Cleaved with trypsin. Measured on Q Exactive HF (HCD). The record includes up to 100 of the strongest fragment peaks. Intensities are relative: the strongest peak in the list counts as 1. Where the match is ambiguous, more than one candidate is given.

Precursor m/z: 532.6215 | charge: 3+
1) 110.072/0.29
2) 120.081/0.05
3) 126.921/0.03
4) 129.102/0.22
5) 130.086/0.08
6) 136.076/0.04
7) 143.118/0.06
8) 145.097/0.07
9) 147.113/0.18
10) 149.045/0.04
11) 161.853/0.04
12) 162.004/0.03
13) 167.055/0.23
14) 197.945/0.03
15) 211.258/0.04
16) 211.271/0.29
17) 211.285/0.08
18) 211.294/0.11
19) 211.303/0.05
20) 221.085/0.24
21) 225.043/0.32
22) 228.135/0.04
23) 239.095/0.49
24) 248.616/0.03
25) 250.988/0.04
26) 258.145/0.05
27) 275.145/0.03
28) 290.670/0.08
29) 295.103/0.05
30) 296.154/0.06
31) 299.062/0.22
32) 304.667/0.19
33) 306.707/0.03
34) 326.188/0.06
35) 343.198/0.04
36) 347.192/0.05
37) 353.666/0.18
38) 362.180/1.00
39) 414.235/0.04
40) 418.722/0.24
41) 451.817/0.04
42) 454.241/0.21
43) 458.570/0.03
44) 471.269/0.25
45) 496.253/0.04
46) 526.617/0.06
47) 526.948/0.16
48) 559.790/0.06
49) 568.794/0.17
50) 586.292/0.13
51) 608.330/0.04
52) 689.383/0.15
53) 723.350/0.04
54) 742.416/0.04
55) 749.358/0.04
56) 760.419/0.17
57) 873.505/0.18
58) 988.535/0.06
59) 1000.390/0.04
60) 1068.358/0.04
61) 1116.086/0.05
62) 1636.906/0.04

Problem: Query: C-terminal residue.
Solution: Residue: lysine (K).

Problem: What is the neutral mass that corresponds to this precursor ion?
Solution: With 1.00728 as the proton mass, (m/z − 1.00728) × 3 = 1594.843 Da.

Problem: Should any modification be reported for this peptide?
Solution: Negative.

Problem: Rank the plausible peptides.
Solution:
1. RVTNHDLATQLAEK (prob. 0.99)

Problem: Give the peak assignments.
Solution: 362.18 = b(6)(2+), 110.07 = imm H, 471.27 = b(4), 418.72 = b(7)(2+), 129.10 = y(1)-H2O, 454.24 = b(8)(2+), 304.67 = b(5)(2+), 147.11 = y(1), 873.51 = y(8), 353.67 = b(6)-NH3(2+), 568.79 = b(10)(2+), 760.42 = y(7), 526.95 = prec-NH3(3+), 689.38 = y(6), 130.09 = y(1)-NH3, 526.62 = prec-H2O(3+), 988.54 = y(9), 559.79 = b(10)-H2O(2+), 296.15 = b(5)-NH3(2+), 347.19 = y(3), 120.08 = b(2)-NH3(2+), 258.15 = y(2)-H2O, 742.42 = y(7)-H2O, 343.20 = internal TQL, 414.24 = internal LATQ, 496.25 = b(9)-NH3(2+), 608.33 = b(5), 723.35 = b(6)

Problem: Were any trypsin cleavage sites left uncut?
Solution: 1 (after R1).

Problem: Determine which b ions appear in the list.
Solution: b4, b5, b6, b7, b8 and b10.